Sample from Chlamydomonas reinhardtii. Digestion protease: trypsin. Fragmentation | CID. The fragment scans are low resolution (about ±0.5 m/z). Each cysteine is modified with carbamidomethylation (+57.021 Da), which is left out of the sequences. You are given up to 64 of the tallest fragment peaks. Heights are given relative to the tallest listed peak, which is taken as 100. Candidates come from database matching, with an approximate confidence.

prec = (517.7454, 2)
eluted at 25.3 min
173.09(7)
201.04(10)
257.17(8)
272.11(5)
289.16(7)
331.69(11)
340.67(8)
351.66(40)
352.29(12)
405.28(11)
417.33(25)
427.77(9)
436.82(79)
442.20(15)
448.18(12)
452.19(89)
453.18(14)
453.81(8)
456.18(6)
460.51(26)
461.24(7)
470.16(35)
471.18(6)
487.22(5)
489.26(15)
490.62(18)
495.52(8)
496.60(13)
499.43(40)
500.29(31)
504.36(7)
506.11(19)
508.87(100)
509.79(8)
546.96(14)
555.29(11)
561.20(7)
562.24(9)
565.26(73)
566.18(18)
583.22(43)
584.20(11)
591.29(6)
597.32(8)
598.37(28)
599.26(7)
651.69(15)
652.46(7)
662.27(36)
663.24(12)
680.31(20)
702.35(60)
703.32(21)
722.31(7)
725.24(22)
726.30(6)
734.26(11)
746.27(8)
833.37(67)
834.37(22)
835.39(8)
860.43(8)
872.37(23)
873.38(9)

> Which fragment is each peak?
y(2) +NR 289.16
y(3) +Y 452.19
y(4) +I 565.26
y(5) +H 702.35
y(5) 2+ 351.66
y(6) +M 833.37
y(6) 2+ 417.33
y(8) 2+ +GS 489.26
b(5) 470.16
b(6) +I 583.22
b(7) +Y 746.27
b(8) +N 860.43
y(2)-NH3 272.11
a(5) 442.20
a(6) 555.29
precursor-H2O 2+ 508.87
y(3) isotope 453.18
b(5) isotope 471.18
y(4) isotope 566.18
b(6) isotope 584.20
y(5) isotope 703.32
y(6) isotope 834.37

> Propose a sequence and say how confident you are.
GGSMHIYNR (0.99)

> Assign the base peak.
The ion precursor-H2O 2+ accounts for m/z 508.87: the whole peptide after loss of water.

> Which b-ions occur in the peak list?
b5, b6, b7 and b8.

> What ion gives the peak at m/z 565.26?
That's y(4) at m/z 565.26, in other words the last 4 residues (IYNR), charge 1+.

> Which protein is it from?
Pyruvate dehydrogenase E1 component subunit alpha (CHLRE_07g337650v5, A0A2K3DKC3), residues 150 to 158.